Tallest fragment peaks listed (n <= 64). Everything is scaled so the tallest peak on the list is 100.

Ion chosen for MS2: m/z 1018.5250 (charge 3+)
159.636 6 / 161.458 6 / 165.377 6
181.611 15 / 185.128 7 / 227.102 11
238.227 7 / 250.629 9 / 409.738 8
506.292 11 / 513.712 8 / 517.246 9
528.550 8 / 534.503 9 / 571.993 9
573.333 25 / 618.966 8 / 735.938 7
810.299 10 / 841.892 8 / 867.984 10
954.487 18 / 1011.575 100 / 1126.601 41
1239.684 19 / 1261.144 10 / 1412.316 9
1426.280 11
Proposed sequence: ALAMEPEVLLFDEPTSALDPELVGEVLR (60%) or something else (40%)
Fragment assignments:
* 1011.575 = y9
* 1126.601 = y10
* 573.333 = y5
* 1239.684 = y11
* 954.487 = b9
* 506.292 = y9++
* 227.102 = internal-EP
* 1261.144 = y23-NH3++
* 185.128 = b2

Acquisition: Protein digestion was performed with trypsin. Instrument used: Orbitrap Fusion Lumos. Fragmentation used: HCD.